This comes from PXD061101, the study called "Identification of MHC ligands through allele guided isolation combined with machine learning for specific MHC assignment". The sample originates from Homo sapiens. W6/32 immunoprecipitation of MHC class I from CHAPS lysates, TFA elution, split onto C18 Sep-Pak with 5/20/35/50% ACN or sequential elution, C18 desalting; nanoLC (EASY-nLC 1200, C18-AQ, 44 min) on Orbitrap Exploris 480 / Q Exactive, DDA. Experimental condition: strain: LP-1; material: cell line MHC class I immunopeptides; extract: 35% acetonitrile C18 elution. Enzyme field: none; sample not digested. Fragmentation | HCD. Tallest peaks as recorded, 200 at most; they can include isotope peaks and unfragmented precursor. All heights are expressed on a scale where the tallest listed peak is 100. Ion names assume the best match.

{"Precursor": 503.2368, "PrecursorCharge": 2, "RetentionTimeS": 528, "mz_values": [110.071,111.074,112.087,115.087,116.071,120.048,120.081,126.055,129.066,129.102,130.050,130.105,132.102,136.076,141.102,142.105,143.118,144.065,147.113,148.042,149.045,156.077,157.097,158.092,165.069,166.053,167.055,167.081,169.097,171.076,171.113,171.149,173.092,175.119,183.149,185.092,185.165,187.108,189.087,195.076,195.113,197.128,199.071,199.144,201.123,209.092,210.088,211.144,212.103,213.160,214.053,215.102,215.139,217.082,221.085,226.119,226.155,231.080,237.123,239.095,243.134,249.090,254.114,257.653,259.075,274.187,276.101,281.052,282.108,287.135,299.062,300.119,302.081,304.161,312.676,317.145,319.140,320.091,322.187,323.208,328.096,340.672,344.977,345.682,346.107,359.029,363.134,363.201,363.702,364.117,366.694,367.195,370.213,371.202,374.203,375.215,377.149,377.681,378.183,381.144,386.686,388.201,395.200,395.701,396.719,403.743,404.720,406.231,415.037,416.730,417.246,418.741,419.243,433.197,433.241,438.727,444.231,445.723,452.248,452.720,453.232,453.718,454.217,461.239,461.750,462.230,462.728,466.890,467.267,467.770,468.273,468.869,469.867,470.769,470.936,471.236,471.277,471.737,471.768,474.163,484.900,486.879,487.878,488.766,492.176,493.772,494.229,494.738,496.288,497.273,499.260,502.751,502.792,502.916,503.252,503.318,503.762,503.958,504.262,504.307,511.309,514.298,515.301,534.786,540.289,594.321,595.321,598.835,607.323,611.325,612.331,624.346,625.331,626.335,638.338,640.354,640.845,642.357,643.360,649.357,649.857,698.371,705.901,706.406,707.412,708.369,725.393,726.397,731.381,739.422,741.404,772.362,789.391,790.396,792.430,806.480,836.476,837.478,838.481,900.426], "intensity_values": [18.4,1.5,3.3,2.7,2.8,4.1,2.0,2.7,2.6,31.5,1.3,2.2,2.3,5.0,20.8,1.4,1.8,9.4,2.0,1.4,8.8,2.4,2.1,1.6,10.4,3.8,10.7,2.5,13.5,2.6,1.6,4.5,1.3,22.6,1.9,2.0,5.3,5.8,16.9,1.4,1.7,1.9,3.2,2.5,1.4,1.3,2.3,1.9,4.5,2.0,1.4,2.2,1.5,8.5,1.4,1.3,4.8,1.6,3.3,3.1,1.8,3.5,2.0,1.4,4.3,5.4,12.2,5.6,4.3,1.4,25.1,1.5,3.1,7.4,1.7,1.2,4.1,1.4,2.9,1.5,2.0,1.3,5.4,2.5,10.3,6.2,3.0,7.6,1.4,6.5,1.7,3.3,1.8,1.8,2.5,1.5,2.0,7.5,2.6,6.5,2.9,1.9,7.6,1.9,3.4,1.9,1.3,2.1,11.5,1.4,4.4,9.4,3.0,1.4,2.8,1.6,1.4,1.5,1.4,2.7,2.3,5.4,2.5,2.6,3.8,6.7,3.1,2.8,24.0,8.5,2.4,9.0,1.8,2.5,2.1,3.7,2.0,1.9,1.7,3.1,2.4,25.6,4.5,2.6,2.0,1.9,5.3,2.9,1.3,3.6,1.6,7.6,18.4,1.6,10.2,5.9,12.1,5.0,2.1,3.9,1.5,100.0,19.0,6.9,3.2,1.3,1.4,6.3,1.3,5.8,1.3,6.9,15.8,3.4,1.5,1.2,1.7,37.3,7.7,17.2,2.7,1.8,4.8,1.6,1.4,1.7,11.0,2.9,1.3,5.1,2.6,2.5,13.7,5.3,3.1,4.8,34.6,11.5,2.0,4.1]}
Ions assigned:
175.12	y1
304.16	y2
417.25	y3
514.30	y4
257.65	y4²⁺
642.36	y5
789.39	y6
395.20	y6²⁺
445.72	y7²⁺
217.08	b2
364.12	b3
492.18	b4
158.09	y1-NH3
287.14	y2-NH3
496.29	y4-H2O
497.27	y4-NH3
624.35	y5-H2O
625.33	y5-NH3
312.68	y5-H2O²⁺
725.39	y6-CH4SO
772.36	y6-NH3
363.20	y6-CH4SO²⁺
386.69	y6-NH3²⁺
199.07	b2-H2O
300.12	b3-CH4SO
346.11	b3-H2O
474.16	b4-H2O
189.09	a2
471.24	precursor-CH4SO²⁺
494.23	precursor-H2O²⁺
377.15	internal TM[+15.9949]Q
112.09	imm(R-NH3)
363.70	y6-CH4SO²⁺ 13C
395.70	y6²⁺ 13C
471.74	precursor-CH4SO²⁺ 13C
515.30	y4 13C
626.34	y5-NH3 13C
643.36	y5 13C
726.40	y6-CH4SO 13C
790.40	y6 13C
Suggested sequence: DTM[+15.9949]QPIER
Confidence: almost certain
Mods: oxidation on M3
Molecular formula: C40H68N12O16S
Monoisotopic mass: 1004.4597 Da
Error: -0.6 ppm
Matched intensity: 33%
Bond coverage: 7 of 7
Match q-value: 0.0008
From protein: Intersectin-2 (ITSN2, Q9NZM3)
Protein positions: 1201-1208
Neutral mass: 1004.459 Da
Residues the ladder does not order: none